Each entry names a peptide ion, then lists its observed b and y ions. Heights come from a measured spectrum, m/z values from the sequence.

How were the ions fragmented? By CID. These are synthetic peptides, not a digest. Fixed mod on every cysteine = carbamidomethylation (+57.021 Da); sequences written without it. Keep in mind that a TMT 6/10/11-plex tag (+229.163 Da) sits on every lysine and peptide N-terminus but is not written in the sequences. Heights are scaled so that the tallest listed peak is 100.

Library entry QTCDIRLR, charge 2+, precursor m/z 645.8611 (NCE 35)
288.203;6.0 <y2>
336.711;2.0 <y5(2+)>
358.229;9.0 <b1>
444.304;1.0 <y3>
459.276;5.0 <b2>
502.263;7.0 <b6(2+)>
557.388;52.0 <y4>
558.805;24.0 <b7(2+)>
619.307;6.0 <b3>
672.415;2.0 <y5>
734.334;100.0 <b4>
832.446;2.0 <y6>
847.418;3.0 <b5>
933.493;3.0 <y7>
1003.519;4.0 <b6>
1116.603;7.0 <b7>

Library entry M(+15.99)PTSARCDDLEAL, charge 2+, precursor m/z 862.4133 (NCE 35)
332.182;1.4 <y3>
377.206;17.6 <b1>
445.266;1.4 <y4>
525.257;2.7 <b7(2+)>
560.293;4.1 <y5>
575.306;4.1 <b3>
582.771;40.6 <b8(2+)>
640.284;100.0 <b9(2+)>
662.338;2.7 <b4>
674.314;6.8 <y12(2+)>
696.826;16.2 <b10(2+)>
733.375;5.4 <b5>
761.347;86.5 <b11(2+)>
796.866;75.7 <b12(2+)>
835.350;2.7 <y7>
889.476;2.7 <b6>
991.451;2.7 <y8>
1149.521;6.8 <y10>
1164.534;1.4 <b8>
1250.568;1.4 <y11>
1279.561;1.4 <b9>
1347.621;51.4 <y12>
1392.645;1.4 <b10>

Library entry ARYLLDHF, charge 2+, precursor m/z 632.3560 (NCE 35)
303.145;7.0 <y2>
423.774;2.0 <b5(2+)>
481.287;100.0 <b6(2+)>
549.817;20.0 <b7(2+)>
620.372;1.0 <b3>
733.456;1.0 <b4>
807.404;1.0 <y6>
846.540;2.0 <b5>
961.567;16.0 <b6>
963.505;2.0 <y7>

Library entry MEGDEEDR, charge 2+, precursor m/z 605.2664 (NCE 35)
175.119;11.0 <y1>
290.146;37.0 <y2>
361.211;8.2 <b1>
419.188;13.7 <y3>
425.165;2.7 <y7(2+)>
490.253;24.7 <b2>
547.275;6.8 <b3>
548.231;80.8 <y4>
662.302;100.0 <b4>
663.258;31.5 <y5>
720.279;19.2 <y6>
791.344;27.4 <b5>
849.322;11.0 <y7>
920.387;64.4 <b6>
1035.414;56.2 <b7>

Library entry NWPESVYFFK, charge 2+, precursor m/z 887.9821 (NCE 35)
344.213;32.0 <b1>
376.276;12.0 <y1>
523.344;19.0 <y2>
530.292;42.0 <b2>
670.413;22.0 <y3>
716.379;3.0 <y9(2+)>
756.388;17.0 <b4>
833.476;32.0 <y4>
843.420;10.0 <b5>
932.544;7.0 <y5>
942.488;15.0 <b6>
1019.576;19.0 <y6>
1105.552;13.0 <b7>
1148.619;6.0 <y7>
1245.672;100.0 <y8>
1252.620;12.0 <b8>
1399.688;9.0 <b9>
1431.751;16.0 <y9>

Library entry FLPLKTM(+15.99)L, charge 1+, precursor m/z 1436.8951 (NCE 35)
490.323;12.5 <b2>
587.375;26.2 <b3>
700.460;10.0 <b4>
737.443;5.0 <y4>
850.527;1.2 <y5>
947.580;71.2 <y6>
1057.717;93.8 <b5>
1060.664;23.8 <y7>
1158.765;60.0 <b6>
1305.801;100.0 <b7>

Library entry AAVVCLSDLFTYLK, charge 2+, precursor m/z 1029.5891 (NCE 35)
301.207;9.3 <b1>
372.244;41.9 <b2>
376.276;100.0 <y1>
471.313;27.9 <b3>
489.360;25.6 <y2>
564.829;8.1 <y7(2+)>
570.381;41.9 <b4>
652.423;14.0 <y3>
664.887;5.8 <y9(2+)>
730.412;48.8 <b5>
753.471;31.4 <y4>
843.496;45.3 <b6>
879.489;8.1 <y13(2+)>
900.539;50.0 <y5>
930.528;12.8 <b7>
1013.623;64.0 <y6>
1045.555;55.8 <b8>
1128.650;27.9 <y7>
1158.639;20.9 <b9>
1215.682;43.0 <y8>
1305.707;19.8 <b10>
1328.766;17.4 <y9>
1406.755;18.6 <b11>
1488.797;39.5 <y10>
1587.865;25.6 <y11>
1682.902;47.7 <b13>
1686.934;10.5 <y12>
1757.971;5.8 <y13>

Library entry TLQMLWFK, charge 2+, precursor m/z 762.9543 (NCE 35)
331.218;23.0 <b1>
376.276;37.0 <y1>
444.302;22.0 <b2>
523.344;78.0 <y2>
572.361;62.0 <b3>
703.401;71.0 <b4>
709.423;100.0 <y3>
816.485;98.0 <b5>
822.508;55.0 <y4>
953.548;50.0 <y5>
1002.564;48.0 <b6>
1081.607;37.0 <y6>
1149.633;27.0 <b7>
1194.691;31.0 <y7>

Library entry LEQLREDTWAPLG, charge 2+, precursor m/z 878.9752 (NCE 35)
286.176;11.9 <y3>
343.254;3.4 <b1>
357.213;5.1 <y4>
472.297;6.8 <b2>
499.795;1.7 <b6(2+)>
557.309;39.0 <b7(2+)>
600.355;6.8 <b3>
607.833;6.8 <b8(2+)>
643.330;1.7 <y11(2+)>
700.872;39.0 <b9(2+)>
707.852;3.4 <y12(2+)>
713.440;6.8 <b4>
736.391;100.0 <b10(2+)>
759.367;3.4 <y7>
784.917;23.7 <b11(2+)>
841.459;52.5 <b12(2+)>
869.541;23.7 <b5>
998.583;3.4 <b6>
1044.511;3.4 <y9>
1113.610;18.6 <b7>
1157.595;5.1 <y10>
1214.658;5.1 <b8>
1285.654;6.8 <y11>
1400.737;13.6 <b9>
1414.696;6.8 <y12>
1471.774;62.7 <b10>

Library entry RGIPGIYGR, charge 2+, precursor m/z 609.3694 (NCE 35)
175.119;10.0 <y1>
232.140;2.0 <y2>
254.648;1.0 <y4(2+)>
331.685;2.0 <y6(2+)>
355.729;5.0 <b5(2+)>
386.271;30.0 <b1>
388.227;10.0 <y7(2+)>
395.204;9.0 <y3>
412.271;11.0 <b6(2+)>
416.737;5.0 <y8(2+)>
443.293;8.0 <b2>
493.803;20.0 <b7(2+)>
508.288;5.0 <y4>
522.314;31.0 <b8(2+)>
556.377;34.0 <b3>
565.309;10.0 <y5>
653.430;2.0 <b4>
662.362;43.0 <y6>
710.451;8.0 <b5>
775.446;9.0 <y7>
823.535;21.0 <b6>
832.468;100.0 <y8>
986.598;15.0 <b7>
1043.620;61.0 <b8>

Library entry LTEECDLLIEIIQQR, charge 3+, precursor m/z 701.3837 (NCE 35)
303.178;32.6 <y2>
329.206;4.7 <y5(2+)>
343.254;7.0 <b1>
431.236;100.0 <y3>
444.302;4.7 <b2>
450.269;11.6 <y7(2+)>
506.811;11.6 <y8(2+)>
544.320;81.4 <y4>
563.353;4.7 <y9(2+)>
573.345;11.6 <b3>
620.867;11.6 <y10(2+)>
657.404;86.1 <y5>
765.403;11.6 <y12(2+)>
786.447;62.8 <y6>
829.925;11.6 <y13(2+)>
862.418;4.7 <b5>
880.448;7.0 <y14(2+)>
899.531;46.5 <y7>
977.445;16.3 <b6>
1012.615;7.0 <y8>
1090.529;25.6 <b7>
1203.613;34.9 <b8>
1316.697;7.0 <b9>
1445.740;4.7 <b10>

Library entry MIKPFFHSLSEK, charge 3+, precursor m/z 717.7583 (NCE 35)
361.211;13.2 <b1>
376.276;42.1 <y1>
396.737;2.6 <y5(2+)>
416.280;19.7 <b3(2+)>
465.266;6.6 <y6(2+)>
474.295;11.8 <b2>
505.318;26.3 <y2>
538.801;30.3 <y7(2+)>
592.350;57.9 <y3>
611.875;65.8 <b6(2+)>
660.861;21.1 <y9(2+)>
680.404;100.0 <b7(2+)>
705.434;46.0 <y4>
723.920;18.4 <b8(2+)>
780.462;31.6 <b9(2+)>
792.466;76.3 <y5>
823.978;25.0 <b10(2+)>
831.553;17.1 <b3>
839.490;21.1 <y10(2+)>
888.500;19.7 <b11(2+)>
896.032;18.4 <y11(2+)>
928.605;5.3 <b4>
929.525;31.6 <y6>
1075.674;6.6 <b5>
1076.594;7.9 <y7>
1222.742;11.8 <b6>
1223.662;5.3 <y8>
1320.715;14.5 <y9>